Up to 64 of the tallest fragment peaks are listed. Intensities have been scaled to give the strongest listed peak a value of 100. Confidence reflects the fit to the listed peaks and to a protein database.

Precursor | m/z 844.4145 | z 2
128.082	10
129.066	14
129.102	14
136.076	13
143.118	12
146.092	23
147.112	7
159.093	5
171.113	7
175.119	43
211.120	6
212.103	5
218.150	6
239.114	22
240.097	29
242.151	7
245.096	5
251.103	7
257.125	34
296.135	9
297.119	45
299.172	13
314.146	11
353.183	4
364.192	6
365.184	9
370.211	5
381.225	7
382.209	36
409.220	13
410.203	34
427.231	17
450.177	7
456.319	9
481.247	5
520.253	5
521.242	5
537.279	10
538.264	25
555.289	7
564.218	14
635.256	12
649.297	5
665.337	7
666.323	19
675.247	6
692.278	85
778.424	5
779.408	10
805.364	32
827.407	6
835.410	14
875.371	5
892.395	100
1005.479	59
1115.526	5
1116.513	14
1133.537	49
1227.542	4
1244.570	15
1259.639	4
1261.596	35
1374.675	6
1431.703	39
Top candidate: QQGLQQLSIGANC[Carbamidomethyl]DR
P(correct): 99%
Modifications: carbamidomethylation on C13
Calculated mass: 1686.8108 Da
Share of listed intensity explained: 81%
Bonds covered: 12 of 14
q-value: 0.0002
Source protein: Metalloendopeptidase (MEP1B, A0A8V0XBQ7)
Protein's organism: Gallus gallus
Measured neutral mass: 1686.814 Da
Residues whose order the peaks leave open: C13-D14
Marked peaks: internal GA at 129.066 | internal GL-CO at 143.118 | internal GL at 171.113 | y1 at 175.119 | b2-H2O at 239.114 | b2-NH3 at 240.097 | internal LQ at 242.151 | b2 at 257.125 | b3-H2O at 296.135 | b3-NH3 at 297.119 | internal QGL at 299.172 | b3 at 314.146 | internal LQQ at 370.211 | b4-H2O at 409.220 | b4-NH3 at 410.203 | b4 at 427.231 | y3 at 450.177 | b5-H2O at 537.279 | b5-NH3 at 538.264 | b5 at 555.289 | y4 at 564.218 | y5 at 635.256 | b6-H2O at 665.337 | b6-NH3 at 666.323 | y6-NH3 at 675.247 | y6 at 692.278 | b7-H2O at 778.424 | b7-NH3 at 779.408 | y7 at 805.364 | parent-H2O^2+ at 835.410 | y8-NH3 at 875.371 | y8 at 892.395 | y9 at 1005.479 | y10-H2O at 1115.526 | y10-NH3 at 1116.513 | y10 at 1133.537 | y11-NH3 at 1244.570 | y11 at 1261.596 | y12 at 1374.675 | y13 at 1431.703

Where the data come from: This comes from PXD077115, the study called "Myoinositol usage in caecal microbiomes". The sample was prepared from Gallus gallus. Sample details: material: enrichment culture cell pellet from caecal digesta; treatment: 13C-labelled myo-inositol, 1 mM; dose: 1 mM; time: 8 hour incubation; medium: anaerobic minimal medium, 39 °C. Protease for the digest: trypsin. Instrument: Q Exactive HF, HCD.